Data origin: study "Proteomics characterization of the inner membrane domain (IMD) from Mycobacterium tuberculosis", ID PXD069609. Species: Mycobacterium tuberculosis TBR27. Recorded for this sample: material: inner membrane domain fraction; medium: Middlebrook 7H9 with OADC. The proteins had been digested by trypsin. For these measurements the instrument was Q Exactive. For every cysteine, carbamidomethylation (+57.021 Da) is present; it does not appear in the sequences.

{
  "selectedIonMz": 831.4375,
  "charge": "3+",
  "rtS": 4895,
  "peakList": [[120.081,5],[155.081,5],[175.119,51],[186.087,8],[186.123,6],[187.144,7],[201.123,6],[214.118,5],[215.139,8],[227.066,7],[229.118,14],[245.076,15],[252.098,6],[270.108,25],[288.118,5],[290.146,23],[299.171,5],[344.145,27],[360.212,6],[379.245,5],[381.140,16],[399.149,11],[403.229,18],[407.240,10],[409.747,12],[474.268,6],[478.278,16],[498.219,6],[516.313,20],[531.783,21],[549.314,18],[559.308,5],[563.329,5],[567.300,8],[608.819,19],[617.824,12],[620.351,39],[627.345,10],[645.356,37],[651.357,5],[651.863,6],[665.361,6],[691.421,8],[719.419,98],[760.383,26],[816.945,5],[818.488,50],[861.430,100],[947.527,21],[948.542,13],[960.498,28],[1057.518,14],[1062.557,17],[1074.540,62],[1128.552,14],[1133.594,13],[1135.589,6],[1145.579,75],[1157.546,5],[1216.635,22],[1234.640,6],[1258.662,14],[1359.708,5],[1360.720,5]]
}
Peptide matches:
* GVLHAAAVVEDATLANVTDELIDR	99%
Mods: none
Chemical formula: C107H178N30O38
Monoisotopic mass: 2491.2918 Da
Precursor mass error: -0.5 ppm
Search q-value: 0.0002
Observed mass: 2491.291 Da
Fragment annotation: 175.119 -> y1, 186.087 -> internal-AN, 186.123 -> internal-NV-CO, 187.144 -> internal-TL-CO, 201.123 -> internal-VT, 214.118 -> internal-NV, 215.139 -> internal-TL, 227.066 -> internal-ED-H2O, 229.118 -> internal-VE, 245.076 -> internal-ED, 270.108 -> internal-DAT-H2O, 288.118 -> internal-DAT, 290.146 -> y2, 299.171 -> internal-LAN, 344.145 -> internal-VED, 360.212 -> b8(2+), 379.245 -> a4, 403.229 -> y3, 407.240 -> b4, 409.747 -> b9(2+), 474.268 -> b10(2+), 478.278 -> b5, 516.313 -> y4, 531.783 -> b11(2+), 549.314 -> b6, 567.300 -> b12(2+), 608.819 -> b13-H2O(2+), 617.824 -> b13(2+), 620.351 -> b7, 627.345 -> y5-H2O, 645.356 -> y5, 665.361 -> b14-H2O(2+), 691.421 -> a8, 719.419 -> b8, 760.383 -> y6, 818.488 -> b9, 861.430 -> y7, 947.527 -> b10, 948.542 -> b10 13C, 960.498 -> y8, 1057.518 -> y9-NH3, 1062.557 -> b11, 1074.540 -> y9, 1128.552 -> y10-NH3, 1133.594 -> b12, 1145.579 -> y10, 1216.635 -> b13-H2O, 1234.640 -> b13, 1258.662 -> y11, 1359.708 -> y12, 1360.720 -> y12 13C